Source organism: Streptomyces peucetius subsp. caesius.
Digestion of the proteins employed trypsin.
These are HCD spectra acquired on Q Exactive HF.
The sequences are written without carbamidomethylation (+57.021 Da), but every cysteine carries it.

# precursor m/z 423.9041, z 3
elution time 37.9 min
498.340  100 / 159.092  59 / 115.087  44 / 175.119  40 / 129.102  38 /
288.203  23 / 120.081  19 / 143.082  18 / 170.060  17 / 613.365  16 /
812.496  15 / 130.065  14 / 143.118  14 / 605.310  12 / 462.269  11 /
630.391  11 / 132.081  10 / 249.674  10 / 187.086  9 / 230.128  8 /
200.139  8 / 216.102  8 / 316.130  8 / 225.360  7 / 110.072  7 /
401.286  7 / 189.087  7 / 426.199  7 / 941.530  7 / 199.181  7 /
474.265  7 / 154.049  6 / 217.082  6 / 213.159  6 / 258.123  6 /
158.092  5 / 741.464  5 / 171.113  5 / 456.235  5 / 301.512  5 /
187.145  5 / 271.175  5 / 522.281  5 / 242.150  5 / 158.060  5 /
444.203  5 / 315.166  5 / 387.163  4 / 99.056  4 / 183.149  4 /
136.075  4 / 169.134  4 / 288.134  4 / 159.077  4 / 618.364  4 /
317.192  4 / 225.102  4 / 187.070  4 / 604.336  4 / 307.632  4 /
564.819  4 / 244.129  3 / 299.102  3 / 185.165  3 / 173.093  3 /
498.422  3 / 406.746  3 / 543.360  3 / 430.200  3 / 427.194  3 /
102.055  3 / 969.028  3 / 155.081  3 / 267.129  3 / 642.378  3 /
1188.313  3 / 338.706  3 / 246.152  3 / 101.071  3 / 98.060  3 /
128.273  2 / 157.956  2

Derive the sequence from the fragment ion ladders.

The precursor ion (m/z 423.9041, charge 3+) has a neutral mass of 1268.690 Da.

y ions read from the C-terminal end; the starting point is water plus a proton (19.018):
y1 175.119: +156.101 = R
y2 288.203: +113.084 = L/I
y3 401.286: +113.083 = L/I
y4 498.340: +97.054 = P
y5 613.365: +115.025 = D
y6 741.464: +128.099 = K
y7 812.496: +71.032 = A
y8 941.530: +129.034 = E
Difference between MH+ and the last y ion: 328.17 = residues not identified by this step

These singly charged ions give only part of the sequence: [gap 328.17]EAKDPLLR. L = Leu or Ile.

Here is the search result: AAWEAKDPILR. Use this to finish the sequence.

Gap 328.17 -> AAW (328.154)
Whole peptide: calculated 1268.688 Da, measured 1268.690.

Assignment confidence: near certain, 99%
Peak labels: imm. E (102.055); a2 (115.087); b2 (143.082); y1-NH3 (158.092); imm. W (159.092); y1 (175.119); internal-AK (200.139); internal-AW-CO (230.128); internal-KD (244.129); y4^2 (249.674); internal-AW (258.123); y2-NH3 (271.175); internal-WE-CO (288.134); y2 (288.203); internal-AKD (315.166); internal-WE (316.130); y3 (401.286); y7^2 (406.746); b8-H2O^2 (426.199); y8-H2O^2 (462.269); y4 (498.340); y5 (613.365); y6 (741.464); y7 (812.496); y8 (941.530)